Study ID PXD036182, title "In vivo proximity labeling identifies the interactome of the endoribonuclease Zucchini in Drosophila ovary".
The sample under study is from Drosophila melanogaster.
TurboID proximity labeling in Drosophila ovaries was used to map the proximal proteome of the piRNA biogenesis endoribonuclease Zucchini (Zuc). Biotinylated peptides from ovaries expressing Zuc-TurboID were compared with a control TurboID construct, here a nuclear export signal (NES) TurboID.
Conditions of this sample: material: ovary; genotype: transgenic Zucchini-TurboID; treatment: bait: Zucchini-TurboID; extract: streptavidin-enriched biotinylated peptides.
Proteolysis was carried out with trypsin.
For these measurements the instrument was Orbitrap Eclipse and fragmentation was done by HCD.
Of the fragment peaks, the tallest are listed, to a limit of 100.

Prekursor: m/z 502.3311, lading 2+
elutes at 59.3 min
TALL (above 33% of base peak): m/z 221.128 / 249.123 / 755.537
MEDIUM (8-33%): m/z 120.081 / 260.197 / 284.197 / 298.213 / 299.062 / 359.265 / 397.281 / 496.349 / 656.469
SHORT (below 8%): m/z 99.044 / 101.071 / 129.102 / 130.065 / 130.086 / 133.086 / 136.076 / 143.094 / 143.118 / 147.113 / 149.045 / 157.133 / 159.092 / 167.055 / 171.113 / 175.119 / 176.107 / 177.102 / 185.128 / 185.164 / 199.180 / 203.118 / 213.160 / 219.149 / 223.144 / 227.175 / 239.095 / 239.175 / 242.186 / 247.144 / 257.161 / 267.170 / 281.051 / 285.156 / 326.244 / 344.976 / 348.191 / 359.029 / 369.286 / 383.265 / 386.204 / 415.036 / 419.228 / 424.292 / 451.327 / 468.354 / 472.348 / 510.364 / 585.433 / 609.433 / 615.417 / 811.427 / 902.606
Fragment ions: 147.113 y1 +K; 260.197 y2 +L; 359.265 y3 +V; 472.348 y4 +L; 585.433 y5 +I; 656.469 y6 +A; 755.537 y7 +V; 902.606 y8 +F; 249.123 b2 +TF; 348.191 b3 +V; 419.228 b4 +A; 129.102 y1-H2O; 130.086 y1-NH3; 242.186 y2-H2O; 221.128 a2; 143.118 int VA-CO; 157.133 int AI-CO; 171.113 int VA; 185.128 int AI; 185.164 int LV-CO; 199.180 int IL-CO; 213.160 int LV; 219.149 int FV-CO; 227.175 int IL; 247.144 int FV; 284.197 int VAI; 298.213 int AIL; 326.244 int ILV; 397.281 int VAIL; 120.081 F immonium
Peptide call: TFVAILVLK
ID confidence: near certain
Next best: n/a
Calculated monoisotopic mass: 1002.6478 Da; Explained intensity: 78%; Bond coverage: 8 of 8; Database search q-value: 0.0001; Precursor neutral mass: 1002.648 Da